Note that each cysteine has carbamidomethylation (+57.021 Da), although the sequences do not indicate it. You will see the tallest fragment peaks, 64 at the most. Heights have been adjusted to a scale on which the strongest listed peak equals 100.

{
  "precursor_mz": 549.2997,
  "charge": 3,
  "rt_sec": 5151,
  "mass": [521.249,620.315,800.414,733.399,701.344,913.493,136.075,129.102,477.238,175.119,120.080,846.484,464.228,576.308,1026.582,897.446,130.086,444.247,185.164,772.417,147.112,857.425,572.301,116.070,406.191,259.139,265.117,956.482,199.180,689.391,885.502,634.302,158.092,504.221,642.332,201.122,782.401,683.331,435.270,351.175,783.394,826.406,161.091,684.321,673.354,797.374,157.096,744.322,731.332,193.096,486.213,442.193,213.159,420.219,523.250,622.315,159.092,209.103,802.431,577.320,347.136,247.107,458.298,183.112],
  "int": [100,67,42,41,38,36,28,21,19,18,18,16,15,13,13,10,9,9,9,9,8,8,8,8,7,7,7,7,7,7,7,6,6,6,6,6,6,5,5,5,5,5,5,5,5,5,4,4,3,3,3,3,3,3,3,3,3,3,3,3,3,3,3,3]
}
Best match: KSDIQEVILVGGMTR - firm, 99%
Modified residues: none
Theoretical neutral mass: 1644.8869 Da
Share of listed intensity explained: 68%
Backbone bonds with an ion: 9 of 14
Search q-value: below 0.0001
Taxon: Mytilus edulis
Measured neutral mass: 1644.877 Da
Residues whose order the peaks leave open: K1-I4, G12-T14
Identified fragments: 129.102: VG-CO internal | 157.096: VG internal | 158.092: y1-NH3 | 175.119: y1 | 185.164: VI-CO internal | 213.159: VI internal | 259.139: y2-NH3 | 347.136: GGMT internal | 351.175: b6++ | 444.247: b4 | 464.228: y4 | 504.221: y5-NH3 | 521.249: y5 | 572.301: b5 | 620.315: y6 | 683.331: b6-H2O | 684.321: b6-NH3 | 701.344: b6 | 733.399: y7 | 772.417: a7 | 782.401: b7-H2O | 783.394: b7-NH3 | 800.414: b7 | 846.484: y8 | 885.502: a8 | 913.493: b8 | 1026.582: b9

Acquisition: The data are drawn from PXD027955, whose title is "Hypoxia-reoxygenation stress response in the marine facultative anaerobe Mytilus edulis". Sample from Mytilus edulis. Sample conditions: material: digestive gland mitochondria; extract: phosphoprotein enrichment; treatment: normoxic control. Enzymatic digestion was performed using trypsin. Measured on Q Exactive.